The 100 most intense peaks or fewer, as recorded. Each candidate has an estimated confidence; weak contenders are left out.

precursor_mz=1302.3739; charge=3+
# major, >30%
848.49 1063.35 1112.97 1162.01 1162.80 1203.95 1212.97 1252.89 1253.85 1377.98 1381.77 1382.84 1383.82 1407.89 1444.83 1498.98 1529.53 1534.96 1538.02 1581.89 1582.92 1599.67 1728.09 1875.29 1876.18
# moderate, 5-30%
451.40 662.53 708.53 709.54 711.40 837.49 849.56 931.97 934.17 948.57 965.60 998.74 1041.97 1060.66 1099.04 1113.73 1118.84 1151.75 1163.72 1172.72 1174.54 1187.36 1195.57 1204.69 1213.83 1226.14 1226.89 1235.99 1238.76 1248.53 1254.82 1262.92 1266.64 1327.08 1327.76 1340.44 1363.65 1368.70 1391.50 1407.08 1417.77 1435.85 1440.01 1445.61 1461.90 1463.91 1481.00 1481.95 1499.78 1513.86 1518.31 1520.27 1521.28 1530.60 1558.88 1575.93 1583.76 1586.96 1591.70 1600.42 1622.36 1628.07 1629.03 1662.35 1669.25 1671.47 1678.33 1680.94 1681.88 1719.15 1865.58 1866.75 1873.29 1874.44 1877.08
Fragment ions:
451.40	y1
708.53	y4
837.49	y5
965.60	y6
1151.75	y7
1252.89	y8
1381.77	y9
1581.89	y11
1680.94	y12
1235.99	y16²⁺
1529.53	y21²⁺
1586.96	y22²⁺
1622.36	y23²⁺
662.53	b3
848.49	b5
1435.85	b10
1063.35	b13²⁺
1112.97	b14²⁺
1162.80	b15²⁺
1212.97	b16²⁺
1262.92	b17²⁺
1377.98	b19²⁺
1534.96	b21²⁺
1599.67	b22²⁺
1628.07	b23²⁺
1671.47	b24²⁺
1728.09	b25²⁺
1226.89	y16-H2O²⁺
1417.77	b10-H2O
1253.85	b17-H2O²⁺
1461.90	b20-H2O²⁺
1662.35	b24-H2O²⁺
1719.15	b25-H2O²⁺
948.57	y6-NH3 or a6
849.56	b5 isotope
1382.84	y9 isotope
1582.92	y11 isotope
ID: [+304.2071]-MLLADQGQ[+0.9840]SWK[+304.2071]EEVVTVETWQEGSLK[+304.2071]
How sure: 35%
Other contenders: [+304.2071]-MLLADQ[+0.9840]GQSWK[+304.2071]EEVVTVETWQEGSLK[+304.2071], probability 30%; none of these, probability 35%
Positional isomers that this scan does not fully resolve.

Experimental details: The sample derives from Homo sapiens. Conditions of this sample: material: retina (macular punch inferior to fovea); mixed in multiplex: post-mortem interval 12 h and 18 h, 7 donors; fraction: high pH fraction 30% acetonitrile. Protease used: trypsin. The instrument in this experiment was Orbitrap Eclipse; ions were fragmented by CID. Fragments were measured at unit resolution, so match them within 0.5 m/z.